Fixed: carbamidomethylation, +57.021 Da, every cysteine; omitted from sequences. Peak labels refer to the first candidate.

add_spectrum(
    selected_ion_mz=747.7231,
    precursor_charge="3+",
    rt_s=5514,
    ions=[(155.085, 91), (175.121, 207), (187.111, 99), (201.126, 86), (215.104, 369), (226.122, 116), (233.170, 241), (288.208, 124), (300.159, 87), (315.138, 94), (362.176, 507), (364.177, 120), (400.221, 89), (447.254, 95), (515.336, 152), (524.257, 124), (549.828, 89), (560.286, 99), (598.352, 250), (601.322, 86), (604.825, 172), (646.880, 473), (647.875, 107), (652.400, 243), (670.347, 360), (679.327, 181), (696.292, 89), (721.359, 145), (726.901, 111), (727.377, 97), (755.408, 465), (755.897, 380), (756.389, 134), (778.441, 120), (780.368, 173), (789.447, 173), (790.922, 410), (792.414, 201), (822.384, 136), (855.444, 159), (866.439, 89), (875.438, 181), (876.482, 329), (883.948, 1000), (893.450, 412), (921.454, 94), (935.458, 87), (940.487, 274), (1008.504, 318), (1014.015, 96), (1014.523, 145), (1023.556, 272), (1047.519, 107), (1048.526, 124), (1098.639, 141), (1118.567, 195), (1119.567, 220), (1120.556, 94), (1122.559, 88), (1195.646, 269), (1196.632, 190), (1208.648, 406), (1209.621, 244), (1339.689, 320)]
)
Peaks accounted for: y1 +R 175.121, y2 +I 288.208, y4 +NI 515.336, y5 +H 652.400, y6 +H 789.447, y7 +S 876.482, y8 +F 1023.556, y10 +GQ 1208.648, y10 2+ 604.825, y11 +M 1339.689, y11 2+ 670.347, y12 2+ +I 726.901, y13 2+ +G 755.408, y14 2+ +A 790.922, y15 2+ +E 855.444, y16 2+ +G 883.948, y17 2+ +L 940.487, y18 2+ +F 1014.015, b2 +VD 215.104, b3 +F 362.176, y16-NH3 2+ 875.438, a2 187.111, LGE internal 300.159, y18 2+ M+1 1014.523
Best hit: VDFLGEAGIMGQFSHHNIIR
Confidence: near certain
Mods: none | Formula: C100H153N29O28S | Monoisotopic mass: 2240.1161 Da | Explained intensity: 51% | From protein: Ephrin type-A receptor 2 (EPHA2, P29317) | Observed mass: 2240.147 Da

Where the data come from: Sampled organism(s): Homo sapiens. Recorded for this sample: strain: HK-2; material: cells. Proteins were subjected to digestion with trypsin. Instrument used: Q Exactive. Fragmentation used: HCD.